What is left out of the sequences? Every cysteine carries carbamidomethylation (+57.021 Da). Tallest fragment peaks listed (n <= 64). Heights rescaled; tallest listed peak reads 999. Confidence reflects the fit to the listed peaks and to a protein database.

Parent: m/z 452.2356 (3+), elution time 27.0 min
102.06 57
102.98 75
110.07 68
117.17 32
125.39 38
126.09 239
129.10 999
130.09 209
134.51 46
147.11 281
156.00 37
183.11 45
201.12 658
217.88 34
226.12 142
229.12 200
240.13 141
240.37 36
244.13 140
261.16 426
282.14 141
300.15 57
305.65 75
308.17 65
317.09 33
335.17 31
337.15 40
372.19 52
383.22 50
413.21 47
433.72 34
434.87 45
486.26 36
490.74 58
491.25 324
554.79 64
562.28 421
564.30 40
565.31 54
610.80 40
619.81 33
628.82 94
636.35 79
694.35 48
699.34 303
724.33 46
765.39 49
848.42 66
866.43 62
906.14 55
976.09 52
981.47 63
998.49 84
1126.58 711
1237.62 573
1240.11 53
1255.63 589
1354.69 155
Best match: VEKEK(+42.01)HATENK
Certainty: 0.99
Mods: acetylation on K5
Mass error: -2.9 ppm
Matched intensity: 81%
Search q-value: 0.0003
Stretches of unproven order: T8-E9
Peak identities: 129.10 [y1-H2O+], 1126.58 [y9+], 201.12 [a2+], 1255.63 [y10+], 1237.62 [y10-H2O+], 261.16 [y2+], 562.28 [y5+], 491.25 [y4+], 699.34 [y6+], 147.11 [y1+], 126.09 [immonium K(ac)-NH3], 130.09 [y1-NH3+], 229.12 [b2+], 1354.69 [p+], 282.14 [internal-EK(+42.01)-H2O], 244.13 [y2-NH3+], 998.49 [y8+], 110.07 [immonium H], 308.17 [internal-K(+42.01)H], 554.79 [y9-H2O++], 981.47 [y8-NH3+], 490.74 [y8-H2O++], 102.06 [immonium E], 300.15 [internal-EK(+42.01)], 565.31 [internal-KEK(+42.01)H], 372.19 [y3-H2O+], 486.26 [b4+]

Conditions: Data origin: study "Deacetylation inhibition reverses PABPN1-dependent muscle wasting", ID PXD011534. Origin (species): Mus musculus. Sample details: genotype: PABPN1 knockdown (shRNA); extract: acetyl-lysine peptide enrichment. The peptides come from proteins digested with trypsin. Measured on Q Exactive.